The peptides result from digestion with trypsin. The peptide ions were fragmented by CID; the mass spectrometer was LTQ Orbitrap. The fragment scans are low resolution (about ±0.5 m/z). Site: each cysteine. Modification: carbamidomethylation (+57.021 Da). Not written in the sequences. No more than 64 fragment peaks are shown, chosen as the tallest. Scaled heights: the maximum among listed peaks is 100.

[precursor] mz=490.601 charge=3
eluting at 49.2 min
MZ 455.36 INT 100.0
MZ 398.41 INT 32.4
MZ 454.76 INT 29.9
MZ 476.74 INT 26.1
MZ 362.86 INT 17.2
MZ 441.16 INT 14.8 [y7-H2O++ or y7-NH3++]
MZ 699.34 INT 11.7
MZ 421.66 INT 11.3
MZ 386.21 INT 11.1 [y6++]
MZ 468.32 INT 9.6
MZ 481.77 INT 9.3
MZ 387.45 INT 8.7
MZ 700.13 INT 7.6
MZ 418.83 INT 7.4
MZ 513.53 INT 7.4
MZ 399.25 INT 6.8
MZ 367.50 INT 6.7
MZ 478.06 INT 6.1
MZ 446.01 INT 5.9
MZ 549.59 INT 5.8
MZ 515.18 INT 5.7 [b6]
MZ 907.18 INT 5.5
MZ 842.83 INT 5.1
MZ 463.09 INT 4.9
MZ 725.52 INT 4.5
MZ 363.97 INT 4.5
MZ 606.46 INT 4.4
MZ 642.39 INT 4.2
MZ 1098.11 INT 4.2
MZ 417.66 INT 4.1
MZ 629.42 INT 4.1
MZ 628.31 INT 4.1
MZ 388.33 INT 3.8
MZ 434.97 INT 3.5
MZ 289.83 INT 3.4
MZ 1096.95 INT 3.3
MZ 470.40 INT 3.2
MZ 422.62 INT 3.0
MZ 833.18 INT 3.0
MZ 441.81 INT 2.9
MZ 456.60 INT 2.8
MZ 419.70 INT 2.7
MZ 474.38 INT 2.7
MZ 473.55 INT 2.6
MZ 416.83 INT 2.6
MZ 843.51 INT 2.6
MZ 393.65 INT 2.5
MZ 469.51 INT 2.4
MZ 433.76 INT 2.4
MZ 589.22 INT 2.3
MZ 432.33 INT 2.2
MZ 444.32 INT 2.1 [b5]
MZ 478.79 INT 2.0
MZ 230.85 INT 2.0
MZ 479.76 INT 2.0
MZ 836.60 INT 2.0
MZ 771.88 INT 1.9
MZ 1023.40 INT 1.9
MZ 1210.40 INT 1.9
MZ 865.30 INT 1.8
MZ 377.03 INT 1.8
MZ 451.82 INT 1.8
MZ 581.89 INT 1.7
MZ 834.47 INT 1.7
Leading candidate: ASADVAGKPWDPKK (40%)
Precursor neutral mass: 1468.781 Da